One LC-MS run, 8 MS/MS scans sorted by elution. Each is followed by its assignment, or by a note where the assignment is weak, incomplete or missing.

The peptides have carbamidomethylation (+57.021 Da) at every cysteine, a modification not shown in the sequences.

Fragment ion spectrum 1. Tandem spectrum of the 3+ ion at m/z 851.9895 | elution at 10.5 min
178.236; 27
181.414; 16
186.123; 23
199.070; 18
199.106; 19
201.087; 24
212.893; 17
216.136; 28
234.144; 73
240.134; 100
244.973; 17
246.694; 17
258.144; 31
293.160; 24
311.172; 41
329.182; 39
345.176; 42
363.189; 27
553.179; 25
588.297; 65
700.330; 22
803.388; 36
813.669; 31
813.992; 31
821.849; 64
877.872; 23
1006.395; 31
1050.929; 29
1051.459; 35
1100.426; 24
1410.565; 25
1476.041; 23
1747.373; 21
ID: EKAEEEGGSEEEGS(ph)DRS(ph)PQESK, moderate, 70% or EKAEEEGGS(ph)EEEGSDRS(ph)PQESK, very low, 20%
Protein: Neurofilament medium polypeptide (Nefm, P08553)
Interpreted peaks (best match): 201.087 internal AE, 216.136 y2-H2O+, 234.144 y2+, 240.134 b2-H2O+, 258.144 b2+, 311.172 b3-H2O+, 329.182 b3+, 345.176 y3-H2O+, 363.189 y3+, 588.297 y5+

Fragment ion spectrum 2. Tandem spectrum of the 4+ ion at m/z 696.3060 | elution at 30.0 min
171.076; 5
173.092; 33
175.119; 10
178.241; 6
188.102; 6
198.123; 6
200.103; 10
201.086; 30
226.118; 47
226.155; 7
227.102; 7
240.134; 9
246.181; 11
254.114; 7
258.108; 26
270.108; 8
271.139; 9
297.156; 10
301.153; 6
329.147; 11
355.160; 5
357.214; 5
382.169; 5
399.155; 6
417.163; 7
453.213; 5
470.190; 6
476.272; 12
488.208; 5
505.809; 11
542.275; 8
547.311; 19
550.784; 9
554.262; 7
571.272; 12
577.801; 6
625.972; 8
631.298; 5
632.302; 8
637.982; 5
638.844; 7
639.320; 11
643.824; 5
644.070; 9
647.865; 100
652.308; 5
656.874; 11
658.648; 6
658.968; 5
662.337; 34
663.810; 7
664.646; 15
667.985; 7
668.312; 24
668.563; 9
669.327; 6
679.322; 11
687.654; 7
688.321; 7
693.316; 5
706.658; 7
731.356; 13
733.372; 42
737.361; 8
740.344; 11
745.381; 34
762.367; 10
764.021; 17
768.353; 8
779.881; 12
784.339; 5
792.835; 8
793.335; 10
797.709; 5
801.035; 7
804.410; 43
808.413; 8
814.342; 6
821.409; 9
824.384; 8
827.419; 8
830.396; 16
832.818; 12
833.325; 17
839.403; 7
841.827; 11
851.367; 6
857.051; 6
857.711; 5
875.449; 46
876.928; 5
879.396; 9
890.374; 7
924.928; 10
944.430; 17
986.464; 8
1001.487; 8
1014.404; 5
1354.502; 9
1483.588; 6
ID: AEGAGTEEEGT(ph)PKESEPQAAADATEVK, low, 60% or AEGAGTEEEGTPKES(ph)EPQAAADATEVK, very low, 20% or AEGAGT(ph)EEEGTPKESEPQAAADATEVK, very low, 10%
Protein: Brain acid soluble protein 1 (Basp1, Q91XV3)
Interpreted peaks (best match): 173.092 a2+, 201.086 b2+, 246.181 y2+, 258.108 b3+, 271.139 internal QAA, 297.156 internal PQA, 301.153 a4+, 329.147 b4+, 355.160 internal EPQ, 357.214 y3-H2O+, 417.163 internal GTEE, 476.272 y4+, 542.275 y11-NH3++, 547.311 y5+, 550.784 y11++, 554.262 internal PQAAAD, 571.272 internal PKESE, 662.337 y6+, 733.372 y7+, 792.835 b16-H3PO4++, 793.335 b16-H3PO4++ isotope, 804.410 y8+, 832.818 b16-H2O++, 833.325 b16-H2O++ isotope, 841.827 b16++, 875.449 y9+, 1014.404 b11-H3PO4+

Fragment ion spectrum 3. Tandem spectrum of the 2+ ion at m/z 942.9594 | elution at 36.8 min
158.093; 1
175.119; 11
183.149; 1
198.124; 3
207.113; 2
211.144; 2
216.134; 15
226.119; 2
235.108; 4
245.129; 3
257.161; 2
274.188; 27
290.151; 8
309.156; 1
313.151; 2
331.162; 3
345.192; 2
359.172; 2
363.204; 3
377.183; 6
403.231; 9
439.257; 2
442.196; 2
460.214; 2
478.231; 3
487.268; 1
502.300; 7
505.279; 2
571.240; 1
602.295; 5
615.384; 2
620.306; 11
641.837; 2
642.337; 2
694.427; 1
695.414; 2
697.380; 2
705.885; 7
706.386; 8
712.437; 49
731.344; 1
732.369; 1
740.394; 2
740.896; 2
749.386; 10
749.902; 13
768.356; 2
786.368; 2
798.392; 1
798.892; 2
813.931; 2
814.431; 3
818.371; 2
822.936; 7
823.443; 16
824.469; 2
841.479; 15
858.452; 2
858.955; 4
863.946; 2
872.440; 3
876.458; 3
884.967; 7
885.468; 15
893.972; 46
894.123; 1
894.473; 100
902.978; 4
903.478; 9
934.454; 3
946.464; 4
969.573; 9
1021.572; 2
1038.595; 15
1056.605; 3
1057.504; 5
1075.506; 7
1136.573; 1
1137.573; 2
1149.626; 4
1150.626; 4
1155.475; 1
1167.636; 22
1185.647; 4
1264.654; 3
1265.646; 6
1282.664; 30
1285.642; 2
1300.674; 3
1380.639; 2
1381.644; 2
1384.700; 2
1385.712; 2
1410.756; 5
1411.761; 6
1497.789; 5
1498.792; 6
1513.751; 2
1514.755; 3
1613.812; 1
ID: AAFSKDES(ph)KEPIVEVR, very high, 99%
Protein: Neural cell adhesion molecule 1 (Ncam1, P13595)
Order not shown by the fragments: A1-F3
Interpreted peaks: 158.093 y1-NH3+, 175.119 y1+, 183.149 internal PI-CO, 198.124 internal SK-H2O, 207.113 internal FS-CO, 211.144 internal PI, 216.134 internal SK, 235.108 internal FS, 257.161 y2-NH3+, 274.188 y2+, 290.151 b3+, 313.151 internal SKD-H2O, 331.162 internal SKD, 345.192 internal FSK-H2O, 359.172 b4-H2O+, 363.204 internal FSK, 377.183 b4+, 403.231 y3+, 439.257 internal EPIV, 478.231 internal FSKD, 487.268 b5-H2O+, 502.300 y4+, 505.279 b5+, 602.295 b6-H2O+, 615.384 y5+, 620.306 b6+, 641.837 y11-H3PO4++, 642.337 y11-H3PO4++ isotope, 694.427 y6-H2O+, 695.414 y6-NH3+, 705.885 y12-H3PO4++, 706.386 y12-H3PO4++ isotope, 712.437 y6+, 731.344 b7-H2O+, 798.392 y13++, 798.892 y13++ isotope, 818.371 b8-H3PO4+, 822.936 y14-H3PO4++, 841.479 y7+, 858.452 y15-H3PO4++, 858.955 y15-H3PO4++ isotope, 893.972 precursor-H3PO4++, 934.454 precursor-NH3++, 946.464 b9-H3PO4+, 969.573 y8+, 1038.595 y9-H3PO4+, 1075.506 b10-H3PO4+, 1136.573 y9+, 1137.573 y9+ isotope, 1155.475 b10-H2O+, 1167.636 y10-H3PO4+, 1282.664 y11-H3PO4+, 1285.642 b12-H3PO4+, 1380.639 y11+, 1381.644 y11+ isotope, 1410.756 y12-H3PO4+, 1411.761 y12-H3PO4+ isotope, 1497.789 y13-H3PO4+, 1498.792 y13-H3PO4+ isotope, 1513.751 b14-H3PO4+, 1514.755 b14-H3PO4+ isotope

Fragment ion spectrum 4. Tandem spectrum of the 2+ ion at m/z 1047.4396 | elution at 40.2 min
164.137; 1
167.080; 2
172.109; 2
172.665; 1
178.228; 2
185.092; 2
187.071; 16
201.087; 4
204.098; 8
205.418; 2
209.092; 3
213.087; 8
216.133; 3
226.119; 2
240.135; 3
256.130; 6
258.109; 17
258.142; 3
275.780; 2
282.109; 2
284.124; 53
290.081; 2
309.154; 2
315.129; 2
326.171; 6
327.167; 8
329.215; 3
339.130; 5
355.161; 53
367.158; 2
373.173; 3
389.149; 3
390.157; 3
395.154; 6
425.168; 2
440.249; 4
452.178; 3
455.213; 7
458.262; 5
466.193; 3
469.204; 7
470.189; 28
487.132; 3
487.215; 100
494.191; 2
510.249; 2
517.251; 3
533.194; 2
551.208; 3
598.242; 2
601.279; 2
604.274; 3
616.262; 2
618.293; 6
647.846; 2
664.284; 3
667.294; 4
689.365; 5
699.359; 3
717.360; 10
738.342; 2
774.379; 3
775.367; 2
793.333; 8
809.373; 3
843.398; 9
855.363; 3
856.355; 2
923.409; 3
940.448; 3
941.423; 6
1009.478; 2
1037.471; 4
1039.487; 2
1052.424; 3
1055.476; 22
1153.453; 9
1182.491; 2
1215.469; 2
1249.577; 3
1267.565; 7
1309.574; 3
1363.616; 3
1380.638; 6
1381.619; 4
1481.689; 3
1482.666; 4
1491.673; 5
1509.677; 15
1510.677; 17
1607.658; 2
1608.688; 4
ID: LSKECVGS(ph)PDPDLEPGEAN, very high, 99%
Protein: GRIP1-associated protein 1 (Gripap1, Q8VD04)
Order not shown by the fragments: L1-K3, S8-D10, P11-L13, G16-E17, A18-N19
Interpreted peaks: 185.092 internal PD-CO, 187.071 y2-NH3+, 201.087 internal EA, 204.098 y2+, 213.087 internal PD, 216.133 internal SK, 240.135 internal KE-H2O, 258.109 internal GEA, 258.142 internal KE, 284.124 internal EPG, 290.081 internal EC, 315.129 y3-H2O+, 326.171 internal PDL, 329.215 b3+, 355.161 internal PGEA, 389.149 internal ECV, 390.157 y4+, 425.168 internal PDPD, 440.249 b4-H2O+, 455.213 internal PDLE, 458.262 b4+, 469.204 y5-H2O+, 470.189 y5-NH3+, 487.215 y5+, 598.242 y6-H2O+, 616.262 y6+, 618.293 b5+, 667.294 internal PDPDLE, 689.365 a6+, 699.359 b6-H2O+, 717.360 b6+, 774.379 b7+, 843.398 b8-H3PO4+, 923.409 y9-H2O+, 940.448 b9-H3PO4+, 941.423 y9+, 1055.476 b10-H3PO4+, 1153.453 b10+, 1267.565 b12-H3PO4+, 1380.638 b13-H3PO4+, 1509.677 b14-H3PO4+, 1510.677 b14-H3PO4+ isotope, 1607.658 b14+

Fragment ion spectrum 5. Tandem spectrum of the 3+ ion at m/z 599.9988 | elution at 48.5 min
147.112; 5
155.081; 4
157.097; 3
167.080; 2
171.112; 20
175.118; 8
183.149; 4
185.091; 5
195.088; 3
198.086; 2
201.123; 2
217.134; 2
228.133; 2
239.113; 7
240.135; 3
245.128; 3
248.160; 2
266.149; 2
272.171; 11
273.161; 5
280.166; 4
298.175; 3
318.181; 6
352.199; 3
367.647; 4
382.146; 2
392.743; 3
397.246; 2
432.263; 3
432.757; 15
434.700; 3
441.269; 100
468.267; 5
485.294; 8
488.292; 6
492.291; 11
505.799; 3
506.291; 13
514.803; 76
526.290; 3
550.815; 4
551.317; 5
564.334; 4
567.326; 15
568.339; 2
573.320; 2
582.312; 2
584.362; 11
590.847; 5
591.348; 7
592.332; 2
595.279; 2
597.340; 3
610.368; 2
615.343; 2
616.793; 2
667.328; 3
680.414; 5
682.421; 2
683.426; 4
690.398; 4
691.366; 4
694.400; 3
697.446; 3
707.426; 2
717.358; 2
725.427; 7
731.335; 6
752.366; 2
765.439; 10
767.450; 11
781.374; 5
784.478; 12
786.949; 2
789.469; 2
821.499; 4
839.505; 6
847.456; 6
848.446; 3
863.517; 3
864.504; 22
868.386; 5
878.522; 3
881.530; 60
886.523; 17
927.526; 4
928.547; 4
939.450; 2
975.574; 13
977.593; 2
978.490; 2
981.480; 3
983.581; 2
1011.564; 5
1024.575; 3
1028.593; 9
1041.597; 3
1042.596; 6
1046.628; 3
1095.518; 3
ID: KS(ph)SIQKAPIAFRPFK, moderate, 70% or KSS(ph)IQKAPIAFRPFK, very low, 20%
Protein: Adenylate cyclase type 9 (Adcy9, P51830)
Interpreted peaks (best match): 147.112 y1+, 488.292 y8++, 694.400 y5+, 725.427 b7-H3PO4+, 752.366 b6+, 765.439 y6+, 878.522 y7+, 975.574 y8+

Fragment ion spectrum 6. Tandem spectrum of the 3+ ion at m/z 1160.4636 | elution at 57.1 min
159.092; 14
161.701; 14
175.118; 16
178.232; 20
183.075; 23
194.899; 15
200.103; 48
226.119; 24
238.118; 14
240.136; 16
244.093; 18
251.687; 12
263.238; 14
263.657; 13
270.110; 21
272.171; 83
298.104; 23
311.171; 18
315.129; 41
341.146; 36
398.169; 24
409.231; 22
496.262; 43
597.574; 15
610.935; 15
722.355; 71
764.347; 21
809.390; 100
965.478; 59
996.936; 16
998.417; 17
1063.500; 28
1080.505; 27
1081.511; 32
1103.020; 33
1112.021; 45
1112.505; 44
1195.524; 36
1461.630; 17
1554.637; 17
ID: AQDAT(ph)AGVLWNEEDTDEDEDDDGVSPESHPR, low, 50% or AQDATAGVLWNEEDT(ph)DEDEDDDGVSPESHPR, low, 40%
Protein: 28S rRNA (cytosine-C(5))-methyltransferase (Nop2, Q922K7)
Interpreted peaks (best match): 159.092 immonium W, 175.118 y1+, 183.075 b2-NH3+, 200.103 b2+, 244.093 internal QD, 272.171 y2+, 298.104 b3-NH3+, 315.129 b3+, 409.231 y3+, 496.262 y4+, 722.355 y6+, 809.390 y7+, 965.478 y9+, 1080.505 y10+, 1081.511 y10+ isotope, 1195.524 y11+, 1554.637 y14+

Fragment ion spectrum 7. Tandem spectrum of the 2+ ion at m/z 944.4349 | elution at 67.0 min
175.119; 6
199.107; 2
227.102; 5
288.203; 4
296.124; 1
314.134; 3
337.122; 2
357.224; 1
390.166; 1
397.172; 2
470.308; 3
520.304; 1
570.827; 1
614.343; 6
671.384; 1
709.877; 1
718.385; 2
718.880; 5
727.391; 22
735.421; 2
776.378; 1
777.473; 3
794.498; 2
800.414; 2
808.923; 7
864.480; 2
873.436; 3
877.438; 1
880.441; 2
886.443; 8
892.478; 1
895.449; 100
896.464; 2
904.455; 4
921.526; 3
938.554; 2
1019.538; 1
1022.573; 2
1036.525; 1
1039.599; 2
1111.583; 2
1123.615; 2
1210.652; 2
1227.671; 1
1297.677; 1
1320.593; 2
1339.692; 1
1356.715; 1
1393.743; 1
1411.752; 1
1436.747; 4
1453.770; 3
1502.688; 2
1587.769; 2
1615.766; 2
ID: (ac)-MYPESTTGSPARLS(ph)LR, very high, 99%
Protein: Voltage-gated potassium channel subunit beta-2 (Kcnab2, P62482)
Order not shown by the fragments: M1-Y2, P3-T7, G8-S9, P10-R12, L13-S14
Interpreted peaks: 175.119 y1+, 199.107 internal PE-CO, 227.102 internal PE, 288.203 y2+, 296.124 internal PES-H2O, 314.134 internal PES, 337.122 b2+, 357.224 y3-H3PO4+, 390.166 internal YPE, 470.308 y4-H3PO4+, 520.304 y10-H3PO4++, 570.827 y11-H3PO4++, 614.343 y12-H3PO4++, 727.391 y14-H3PO4++, 776.378 y14++, 794.498 y7-H3PO4+, 808.923 y15-H3PO4++, 892.478 y7+, 895.449 precursor-H3PO4++, 938.554 y9-H3PO4+, 1036.525 y9+, 1039.599 y10-H3PO4+, 1227.671 y12-H3PO4+, 1320.593 b12+, 1356.715 y13-H3PO4+, 1453.770 y14-H3PO4+, 1502.688 b14-H3PO4+, 1615.766 b15-H3PO4+

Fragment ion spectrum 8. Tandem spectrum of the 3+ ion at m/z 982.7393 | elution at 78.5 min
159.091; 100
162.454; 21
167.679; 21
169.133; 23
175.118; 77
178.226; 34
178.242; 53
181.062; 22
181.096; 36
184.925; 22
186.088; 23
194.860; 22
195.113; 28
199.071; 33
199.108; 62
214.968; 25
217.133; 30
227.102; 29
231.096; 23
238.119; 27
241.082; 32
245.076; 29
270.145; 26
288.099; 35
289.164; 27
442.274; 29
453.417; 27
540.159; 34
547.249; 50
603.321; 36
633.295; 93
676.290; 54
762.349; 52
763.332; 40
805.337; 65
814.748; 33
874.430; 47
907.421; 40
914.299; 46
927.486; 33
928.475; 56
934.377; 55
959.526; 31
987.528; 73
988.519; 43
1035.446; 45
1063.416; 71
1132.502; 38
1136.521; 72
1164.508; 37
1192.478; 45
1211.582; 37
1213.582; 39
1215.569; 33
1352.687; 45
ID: AKGGNVFEALIQDDS(ph)EEEEEEEENR, high, 90%
Protein: ATP-binding cassette sub-family F member 1 (Abcf1, Q6P542)
Order not shown by the fragments: A1-A9, I11-E16
Interpreted peaks: 175.118 y1+, 289.164 y2+, 547.249 y4+, 676.290 y5+, 805.337 y6+, 874.430 b9+, 934.377 y7+, 987.528 b10+, 1063.416 y8+, 1192.478 y9+

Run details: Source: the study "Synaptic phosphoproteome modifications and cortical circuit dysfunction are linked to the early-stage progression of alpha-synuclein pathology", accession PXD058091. Source species: Mus musculus. Conditions of this sample: strain: C57; material: sensorimotor cortex homogenate; treatment: alpha-synuclein preformed fibrils; time: 3 months post-injection; extract: phosphopeptide enrichment (PolyMAC). Proteins were digested with trypsin. For these measurements the instrument was Orbitrap Fusion Lumos and fragmentation was done by HCD.